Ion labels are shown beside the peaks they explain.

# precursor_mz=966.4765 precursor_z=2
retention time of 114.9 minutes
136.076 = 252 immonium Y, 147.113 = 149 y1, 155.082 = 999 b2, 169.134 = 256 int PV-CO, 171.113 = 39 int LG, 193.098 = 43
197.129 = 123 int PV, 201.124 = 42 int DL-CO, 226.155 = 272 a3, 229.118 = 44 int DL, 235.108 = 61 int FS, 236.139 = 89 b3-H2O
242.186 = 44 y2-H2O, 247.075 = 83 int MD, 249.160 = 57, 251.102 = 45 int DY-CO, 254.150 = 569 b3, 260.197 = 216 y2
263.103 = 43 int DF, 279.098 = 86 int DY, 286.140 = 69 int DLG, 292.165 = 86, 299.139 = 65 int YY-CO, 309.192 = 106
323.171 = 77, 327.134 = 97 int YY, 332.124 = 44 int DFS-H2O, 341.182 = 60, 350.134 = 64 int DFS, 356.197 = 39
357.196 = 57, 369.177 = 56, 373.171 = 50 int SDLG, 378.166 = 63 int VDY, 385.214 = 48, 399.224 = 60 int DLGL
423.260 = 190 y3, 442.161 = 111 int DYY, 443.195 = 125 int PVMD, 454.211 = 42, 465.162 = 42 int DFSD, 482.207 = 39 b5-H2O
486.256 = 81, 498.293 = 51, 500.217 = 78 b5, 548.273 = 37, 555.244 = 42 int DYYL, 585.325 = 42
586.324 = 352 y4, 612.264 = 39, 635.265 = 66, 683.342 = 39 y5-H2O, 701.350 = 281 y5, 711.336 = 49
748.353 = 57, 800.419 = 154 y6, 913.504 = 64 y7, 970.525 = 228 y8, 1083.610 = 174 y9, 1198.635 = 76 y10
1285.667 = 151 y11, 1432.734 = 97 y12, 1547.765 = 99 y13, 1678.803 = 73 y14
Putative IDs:
#1 GPVMDFSDLGLVDYYLK | 99%
Elemental formula: C90H134N18O27S; Precursor error: -0.1 ppm; Explained intensity: 85%; Cleavages seen: 15 of 16; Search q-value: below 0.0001; Order taken from the database: G1-P2

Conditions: organism=Staphylococcus aureus. The study asks how a phage-resistant clinical Staphylococcus aureus strain of sequence type 239 responds to infection with a Herelleviridae phage. Exponential cultures were either infected with phage vB_SauM-515A1 at MOI 10 or left uninfected for 30 min, in three biological replicates, and analysed by proteomics alongside transcriptomics. Proteins were cut into peptides with trypsin. The instrument used was Q Exactive HF.